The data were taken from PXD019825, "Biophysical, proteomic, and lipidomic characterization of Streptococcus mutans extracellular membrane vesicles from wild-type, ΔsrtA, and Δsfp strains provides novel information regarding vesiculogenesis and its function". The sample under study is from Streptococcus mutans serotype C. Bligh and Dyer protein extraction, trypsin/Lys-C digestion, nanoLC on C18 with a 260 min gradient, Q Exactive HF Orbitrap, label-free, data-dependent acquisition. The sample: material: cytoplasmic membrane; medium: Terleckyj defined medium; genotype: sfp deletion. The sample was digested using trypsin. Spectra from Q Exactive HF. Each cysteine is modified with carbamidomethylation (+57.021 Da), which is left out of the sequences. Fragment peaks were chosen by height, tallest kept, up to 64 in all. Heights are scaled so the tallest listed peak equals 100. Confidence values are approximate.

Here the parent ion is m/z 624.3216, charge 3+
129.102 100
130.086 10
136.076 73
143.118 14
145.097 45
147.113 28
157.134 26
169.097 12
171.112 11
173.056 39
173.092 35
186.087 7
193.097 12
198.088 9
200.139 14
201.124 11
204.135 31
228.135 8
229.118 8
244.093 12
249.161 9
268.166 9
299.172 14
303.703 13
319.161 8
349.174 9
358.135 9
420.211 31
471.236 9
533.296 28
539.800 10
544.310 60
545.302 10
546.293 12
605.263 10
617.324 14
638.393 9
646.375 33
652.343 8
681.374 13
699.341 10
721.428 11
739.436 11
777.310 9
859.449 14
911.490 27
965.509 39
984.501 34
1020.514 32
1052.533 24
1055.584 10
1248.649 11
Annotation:
| m/z | ion |
|---|---|
| 147.113 | y1 |
| 204.135 | y2 |
| 319.161 | y3 |
| 546.293 | y6 |
| 617.324 | y7 |
| 859.449 | y9 |
| 173.056 | b2 |
| 244.093 | b3 |
| 358.135 | b4 |
| 129.102 | y1-H2O |
| 130.086 | y1-NH3 |
Candidate: N[Deamidated]GANLAVEEINKAGGIDGK
Assignment confidence: 98%
Chemical formula: C78H131N23O30
Calculated monoisotopic mass: 1869.9432 Da
Mass error: -0.1 ppm
Explained intensity: 26%
Backbone bonds with an ion: 9 of 18
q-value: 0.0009